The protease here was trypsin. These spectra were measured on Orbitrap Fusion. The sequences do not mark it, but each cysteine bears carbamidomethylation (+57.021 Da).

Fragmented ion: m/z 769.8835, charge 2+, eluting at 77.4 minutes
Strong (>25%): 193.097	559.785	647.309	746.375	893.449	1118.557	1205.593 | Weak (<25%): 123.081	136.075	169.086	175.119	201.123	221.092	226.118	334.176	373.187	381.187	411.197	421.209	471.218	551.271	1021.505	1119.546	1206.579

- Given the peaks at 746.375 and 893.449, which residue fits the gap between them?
  For a gap of 147.074, the match is phenylalanine (F), with residue mass 147.068.

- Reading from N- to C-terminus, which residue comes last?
  Residue: arginine (R).

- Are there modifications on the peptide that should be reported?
  No, nothing to report.

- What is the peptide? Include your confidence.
  1) GYISPQFVTNQER [0.99]

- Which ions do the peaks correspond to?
  imm(Y) 136.075
y(1) 175.119
a(2) 193.097
internal IS 201.123
b(2) 221.092
internal PQ 226.118
b(3) 334.176
internal PQF 373.187
b(4) 421.209
y(9)-NH3++ 551.271
y(9)++ 559.785
y(5) 647.309
y(6) 746.375
y(7) 893.449
y(8) 1021.505
y(9) 1118.557
y(10) 1205.593

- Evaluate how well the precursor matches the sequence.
  With a calculated m/z of 769.8835, the error comes to 0.0 ppm.

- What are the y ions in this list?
  y1, y5, y6, y7, y8, y9 and y10.

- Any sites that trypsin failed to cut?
  None were missed.

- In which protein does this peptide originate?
  RuBisCO large subunit-binding protein subunit alpha, chloroplastic (Q42694), residues 231 to 243; number of other genes with the same peptide: 1.